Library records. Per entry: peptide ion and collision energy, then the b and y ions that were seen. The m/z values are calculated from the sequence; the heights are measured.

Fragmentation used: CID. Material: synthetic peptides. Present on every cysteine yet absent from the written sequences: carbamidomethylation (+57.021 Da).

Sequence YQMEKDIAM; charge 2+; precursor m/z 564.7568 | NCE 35
221.095 : 18 <y2>
292.129 : 47 <b2>
398.171 : 1 <b6^2>
423.170 : 7 <b3>
454.713 : 4 <b7^2>
483.225 : 3 <y8^2>
490.231 : 32 <b8^2>
552.212 : 9 <b4>
577.301 : 7 <y5>
680.307 : 2 <b5>
706.344 : 18 <y6>
795.334 : 7 <b6>
837.384 : 100 <y7>
908.418 : 53 <b7>
979.455 : 64 <b8>

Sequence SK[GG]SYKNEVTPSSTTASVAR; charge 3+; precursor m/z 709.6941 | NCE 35
330.177 : 4 <b2>
345.224 : 2 <y3>
396.714 : 1 <y8^2>
411.709 : 1 <b6^2>
417.209 : 2 <b3>
432.257 : 3 <y4>
440.230 : 2 <y9^2>
476.230 : 4 <b7^2>
488.757 : 100 <y10^2>
503.294 : 8 <y5>
525.764 : 20 <b8^2>
539.280 : 28 <y11^2>
576.288 : 59 <b9^2>
580.273 : 6 <b4>
604.341 : 11 <y6>
624.815 : 12 <b10^2>
653.336 : 11 <y13^2>
668.331 : 28 <b11^2>
705.389 : 1 <y7>
762.370 : 7 <b13^2>
774.405 : 4 <y15^2>
792.421 : 20 <y8>
812.894 : 5 <b14^2>
822.410 : 4 <b6>
848.413 : 4 <b15^2>
855.936 : 3 <y16^2>
879.453 : 9 <y9>
891.929 : 4 <b16^2>
899.453 : 14 <y17^2>
941.463 : 3 <b17^2>
951.453 : 4 <b7>
976.506 : 56 <y10>
1020.521 : 1 <y18^2>
1050.521 : 13 <b8>
1077.553 : 15 <y11>
1151.569 : 35 <b9>
1176.622 : 1 <y12>

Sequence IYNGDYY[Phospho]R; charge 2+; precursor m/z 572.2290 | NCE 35
175.119 : 2 <y1>
277.155 : 12 <b2>
391.198 : 7 <b3>
418.149 : 4 <y2>
434.155 : 8 <y6^2>
448.219 : 4 <b4>
515.687 : 14 <y7^2>
563.246 : 100 <b5>
581.212 : 8 <y3>
696.239 : 6 <y4>
726.309 : 1 <b6>
753.260 : 22 <y5>
867.303 : 65 <y6>
969.339 : 2 <b7>
1030.367 : 6 <y7>

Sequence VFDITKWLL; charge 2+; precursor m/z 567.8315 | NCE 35
245.186 : 22 <y2>
247.144 : 28 <b2>
362.171 : 14 <b3>
445.742 : 14 <b7^2>
475.255 : 2 <b4>
502.284 : 91 <b8^2>
518.297 : 9 <y8^2>
559.360 : 26 <y4>
576.303 : 1 <b5>
660.408 : 2 <y5>
704.398 : 2 <b6>
773.492 : 15 <y6>
888.519 : 100 <y7>
890.477 : 51 <b7>
1003.561 : 46 <b8>
1035.587 : 6 <y8>